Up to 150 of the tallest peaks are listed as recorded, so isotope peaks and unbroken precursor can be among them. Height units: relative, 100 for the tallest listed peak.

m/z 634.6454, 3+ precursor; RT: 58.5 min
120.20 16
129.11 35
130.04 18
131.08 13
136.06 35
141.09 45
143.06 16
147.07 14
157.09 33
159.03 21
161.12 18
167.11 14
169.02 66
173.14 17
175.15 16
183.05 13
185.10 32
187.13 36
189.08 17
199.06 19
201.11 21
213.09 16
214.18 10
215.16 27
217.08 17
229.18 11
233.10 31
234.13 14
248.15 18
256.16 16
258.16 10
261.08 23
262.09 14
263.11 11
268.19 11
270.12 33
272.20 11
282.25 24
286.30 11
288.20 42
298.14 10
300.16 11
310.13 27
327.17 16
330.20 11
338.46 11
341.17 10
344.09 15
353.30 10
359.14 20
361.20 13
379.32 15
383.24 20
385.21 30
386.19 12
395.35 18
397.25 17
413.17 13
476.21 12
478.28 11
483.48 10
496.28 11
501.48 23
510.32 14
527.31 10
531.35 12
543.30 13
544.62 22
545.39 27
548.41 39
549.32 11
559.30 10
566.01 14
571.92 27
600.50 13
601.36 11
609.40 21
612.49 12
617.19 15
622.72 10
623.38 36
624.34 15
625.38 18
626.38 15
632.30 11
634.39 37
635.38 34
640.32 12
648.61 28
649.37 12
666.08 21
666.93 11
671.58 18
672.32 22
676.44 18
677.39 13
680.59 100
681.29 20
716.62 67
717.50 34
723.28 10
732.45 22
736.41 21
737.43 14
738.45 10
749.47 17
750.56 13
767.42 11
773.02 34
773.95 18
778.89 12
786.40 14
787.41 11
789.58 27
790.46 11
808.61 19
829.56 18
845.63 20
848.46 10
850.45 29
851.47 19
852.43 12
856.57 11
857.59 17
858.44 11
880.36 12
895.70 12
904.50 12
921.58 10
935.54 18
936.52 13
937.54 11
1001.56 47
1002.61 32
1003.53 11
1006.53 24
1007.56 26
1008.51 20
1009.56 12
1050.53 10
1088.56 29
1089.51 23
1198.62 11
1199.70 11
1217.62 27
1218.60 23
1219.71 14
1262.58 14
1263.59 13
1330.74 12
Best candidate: ASEAPSPPDSLNIM(+15.99)DITK (99%)
Molecular formula: C80H132N20O31S
From protein: Titin (TTN, Q8WZ42)
Protein's organism: Homo sapiens
Peak annotations:
- y12²⁺, 680.59
- b2-H2O, 141.09
- b3, 288.20
- y5, 623.38
- y1-H2O, 129.11
- b3-H2O, 270.12
- y7, 850.45
- b2, 159.03
- y6, 736.41
- b4, 359.14
- y7 13C, 851.47
- y2, 248.15
- y5 13C, 624.34
- y1, 147.07
- b6, 543.30
- y3, 361.20
- b7 or b13²⁺, 640.32
- y4, 476.21
- y9, 1050.53

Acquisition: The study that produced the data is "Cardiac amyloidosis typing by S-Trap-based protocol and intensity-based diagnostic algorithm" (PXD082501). The sample analysed here came from Homo sapiens. The sample: material: endomyocardial biopsy, amyloid-rich microdissected area; clinical group: cardiac amyloidosis; extract: S-Trap tryptic digest. Cleavage enzyme: trypsin. Instrument and fragmentation method: Orbitrap Fusion, HCD. Fragment masses are of low resolution, good to about 0.5 m/z.